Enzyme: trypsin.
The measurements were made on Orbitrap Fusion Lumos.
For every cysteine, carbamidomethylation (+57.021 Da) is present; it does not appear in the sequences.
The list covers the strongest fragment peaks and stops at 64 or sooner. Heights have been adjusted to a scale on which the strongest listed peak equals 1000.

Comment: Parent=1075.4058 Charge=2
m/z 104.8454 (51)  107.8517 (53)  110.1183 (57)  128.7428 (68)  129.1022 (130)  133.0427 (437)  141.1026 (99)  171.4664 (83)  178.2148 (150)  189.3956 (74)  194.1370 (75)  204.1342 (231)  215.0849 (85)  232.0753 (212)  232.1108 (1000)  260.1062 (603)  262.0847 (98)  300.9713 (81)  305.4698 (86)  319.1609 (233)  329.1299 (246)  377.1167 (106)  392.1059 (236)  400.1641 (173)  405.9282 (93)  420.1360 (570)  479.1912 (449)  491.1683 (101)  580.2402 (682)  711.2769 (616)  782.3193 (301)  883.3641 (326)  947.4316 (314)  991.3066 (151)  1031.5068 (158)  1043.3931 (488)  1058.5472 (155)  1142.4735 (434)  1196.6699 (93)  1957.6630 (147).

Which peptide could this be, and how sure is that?
1. CVCACGNWVCTAMTCDGK - 99%

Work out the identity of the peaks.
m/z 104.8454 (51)[unknown]  107.8517 (53)[unknown]  110.1183 (57)[unknown]  128.7428 (68)[unknown]  129.1022 (130)[y1-H2O]  133.0427 (437)[a1]  141.1026 (99)[unknown]  171.4664 (83)[unknown]  178.2148 (150)[unknown]  189.3956 (74)[unknown]  194.1370 (75)[unknown]  204.1342 (231)[y2]  215.0849 (85)[unknown]  232.0753 (212)[int(CA)]  232.1108 (1000)[a2]  260.1062 (603)[b2]  262.0847 (98)[int(CT)]  300.9713 (81)[unknown]  305.4698 (86)[unknown]  319.1609 (233)[y3]  329.1299 (246)[unknown]  377.1167 (106)[unknown]  392.1059 (236)[int(CAC)]  400.1641 (173)[unknown]  405.9282 (93)[unknown]  420.1360 (570)[b3]  479.1912 (449)[y4]  491.1683 (101)[b4]  580.2402 (682)[y5]  711.2769 (616)[y6]  782.3193 (301)[y7]  883.3641 (326)[y8]  947.4316 (314)[unknown]  991.3066 (151)[unknown]  1031.5068 (158)[unknown]  1043.3931 (488)[y9]  1058.5472 (155)[unknown]  1142.4735 (434)[unknown]  1196.6699 (93)[unknown]  1957.6630 (147)[unknown].

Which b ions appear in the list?
b2, b3 and b4.

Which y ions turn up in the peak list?
y2, y3, y4, y5, y6, y7, y8 and y9.

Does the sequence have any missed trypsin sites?
Zero missed sites.

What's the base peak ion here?
The identity of the m/z 232.1108 peak is a2: the first 2 residues (CV), charge 1+, minus CO.